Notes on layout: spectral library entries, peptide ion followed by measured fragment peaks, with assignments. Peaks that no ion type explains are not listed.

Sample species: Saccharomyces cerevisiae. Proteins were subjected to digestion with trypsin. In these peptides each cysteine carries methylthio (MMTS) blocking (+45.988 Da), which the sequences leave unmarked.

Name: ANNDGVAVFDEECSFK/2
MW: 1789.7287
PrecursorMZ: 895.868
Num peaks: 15
120.081 100 Imm-F
129.102 14 y1-H2O
147.113 12 y1
186.088 25 b2
287.100 12 internal NDG
415.158 15 b4
530.213 25 y4
554.221 14 b6-NH3
659.253 12 y5
788.295 18 y6
903.317 17 y7
1050.398 62 y8
1149.463 38 y9
1220.502 84 y10
1376.598 19 y12
Est. probability: 99%

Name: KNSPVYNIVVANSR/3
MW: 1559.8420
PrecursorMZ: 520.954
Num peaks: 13
136.076 44 Imm-Y
158.093 61 y1-NH3
299.137 15 internal NSP
447.232 44 y4
526.302 30 b5
546.302 100 y5
607.841 25 y11-NH3 2+
645.371 73 y6
650.366 20 b12 2+
689.364 22 b6
803.412 47 b7
916.497 18 b8
1214.671 15 y11-NH3
Est. probability: 99%